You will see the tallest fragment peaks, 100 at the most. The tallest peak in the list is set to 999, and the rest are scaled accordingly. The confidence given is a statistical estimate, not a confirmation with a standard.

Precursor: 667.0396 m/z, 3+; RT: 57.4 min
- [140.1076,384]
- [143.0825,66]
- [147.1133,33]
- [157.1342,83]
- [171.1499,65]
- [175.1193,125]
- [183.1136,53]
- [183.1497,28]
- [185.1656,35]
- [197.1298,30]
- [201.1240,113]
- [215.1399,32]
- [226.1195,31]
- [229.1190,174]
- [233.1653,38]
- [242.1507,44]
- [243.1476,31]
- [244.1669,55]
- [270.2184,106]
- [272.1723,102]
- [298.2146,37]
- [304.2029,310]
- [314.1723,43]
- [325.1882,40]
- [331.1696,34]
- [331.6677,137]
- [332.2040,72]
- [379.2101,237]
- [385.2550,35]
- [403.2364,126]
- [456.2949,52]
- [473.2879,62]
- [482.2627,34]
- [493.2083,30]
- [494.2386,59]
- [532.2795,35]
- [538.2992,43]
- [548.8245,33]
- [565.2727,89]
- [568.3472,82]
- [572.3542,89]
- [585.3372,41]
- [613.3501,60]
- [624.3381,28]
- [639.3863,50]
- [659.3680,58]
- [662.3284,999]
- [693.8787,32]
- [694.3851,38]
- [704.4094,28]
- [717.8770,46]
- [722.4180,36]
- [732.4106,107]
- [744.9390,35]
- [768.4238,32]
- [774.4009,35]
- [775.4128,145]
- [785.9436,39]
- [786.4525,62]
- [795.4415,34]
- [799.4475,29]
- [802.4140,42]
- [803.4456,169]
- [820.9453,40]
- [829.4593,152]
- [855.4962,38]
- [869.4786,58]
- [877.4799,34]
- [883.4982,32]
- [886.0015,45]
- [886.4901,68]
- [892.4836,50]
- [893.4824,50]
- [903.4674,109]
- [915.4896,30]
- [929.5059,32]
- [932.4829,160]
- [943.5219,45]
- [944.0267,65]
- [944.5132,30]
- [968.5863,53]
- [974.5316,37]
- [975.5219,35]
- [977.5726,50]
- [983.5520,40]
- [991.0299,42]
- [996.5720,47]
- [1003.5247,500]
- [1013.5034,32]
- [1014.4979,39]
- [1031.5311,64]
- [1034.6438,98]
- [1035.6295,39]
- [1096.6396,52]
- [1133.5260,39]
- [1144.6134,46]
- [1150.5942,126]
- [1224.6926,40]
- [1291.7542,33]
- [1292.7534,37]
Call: LDLSK(+56.03)NKLQQLPADFGR
Reliability: 85%
Alternatives: none found
PTMs: propionylation on K5
Formula: C89H147N25O27
Monoisotopic mass: 1998.0898 Da
Share of listed intensity explained: 40%
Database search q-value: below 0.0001
Taxon: Homo sapiens
Fragment ions: 175.1193 y1, 201.1240 a2, 229.1190 b2, 331.6677 y6(2+), 379.2101 y3, 494.2386 y4, 548.8245 b9(2+), 565.2727 y5, 613.3501 b5, 662.3284 y6, 693.8787 y12(2+), 694.3851 y12(2+) M+1, 775.4128 y7, 785.9436 y13(2+), 786.4525 y13(2+) M+1, 820.9453 y14-NH3(2+), 829.4593 y14(2+), 855.4962 b7, 877.4799 y15-NH3(2+), 886.0015 y15(2+), 903.4674 y8, 943.5219 y16(2+), 944.0267 y16(2+) M+1, 968.5863 b8, 1014.4979 y9-NH3, 1031.5311 y9, 1096.6396 b9, 1144.6134 y10, 1224.6926 b10

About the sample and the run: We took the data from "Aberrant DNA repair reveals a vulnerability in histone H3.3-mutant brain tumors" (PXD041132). This one is from Homo sapiens. Sample conditions: strain: U2OS; material: cells (histone gel bands from total extract). The digestion used trypsin. Fragmentation: HCD; instrument: Q Exactive HF.